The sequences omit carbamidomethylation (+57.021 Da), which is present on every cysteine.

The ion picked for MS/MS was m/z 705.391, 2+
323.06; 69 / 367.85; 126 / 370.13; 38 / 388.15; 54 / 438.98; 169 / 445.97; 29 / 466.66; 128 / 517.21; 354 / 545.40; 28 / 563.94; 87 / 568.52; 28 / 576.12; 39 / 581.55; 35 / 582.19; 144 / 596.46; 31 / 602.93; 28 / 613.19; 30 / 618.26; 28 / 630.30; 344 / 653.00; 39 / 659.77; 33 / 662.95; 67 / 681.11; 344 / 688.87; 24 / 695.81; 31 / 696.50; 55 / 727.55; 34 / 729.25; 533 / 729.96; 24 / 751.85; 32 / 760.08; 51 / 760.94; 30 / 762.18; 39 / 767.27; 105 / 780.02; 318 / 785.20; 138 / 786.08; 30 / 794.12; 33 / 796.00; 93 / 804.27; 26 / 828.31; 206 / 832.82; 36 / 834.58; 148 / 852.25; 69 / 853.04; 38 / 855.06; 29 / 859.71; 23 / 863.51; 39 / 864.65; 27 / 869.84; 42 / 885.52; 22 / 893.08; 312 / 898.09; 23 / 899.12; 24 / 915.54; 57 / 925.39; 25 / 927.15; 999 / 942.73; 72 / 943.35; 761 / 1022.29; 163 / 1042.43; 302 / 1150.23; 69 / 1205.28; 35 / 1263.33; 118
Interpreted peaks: {"b3": 367.85, "y3-H2O": 370.13, "y3": 388.15, "a4": 438.98, "y4": 517.21, "b5-H2O": 563.94, "b5": 582.19, "y5-NH3": 613.19, "y5": 630.30, "b6": 681.11, "y6": 729.25, "b7-H2O": 762.18, "b7": 780.02, "y7": 828.31, "b8": 893.08, "y8-H2O": 925.39, "y8": 943.35, "b9": 1022.29, "y9": 1042.43, "b11": 1263.33}
Potential peptides:
1. FGYVDVVIEQLK, probability 0.99
Monoisotopic mass: 1408.7602 Da; Explained intensity: 60%; Bonds covered: 8 of 11; Source protein: Aldehyde-alcohol dehydrogenase (C8U37_1337, A0A2T5I843); Position in protein: 500-511; Organism: Trichococcus patagoniensis; Observed mass: 1408.767 Da; Order not shown by the fragments: F1-Y3, Q10-L11

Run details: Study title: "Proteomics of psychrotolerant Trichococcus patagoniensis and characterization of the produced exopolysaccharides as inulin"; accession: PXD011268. Source organism: Trichococcus patagoniensis. Cleaved with trypsin. Setup: LTQ Orbitrap, CID. The fragment scans are low resolution (about ±0.5 m/z).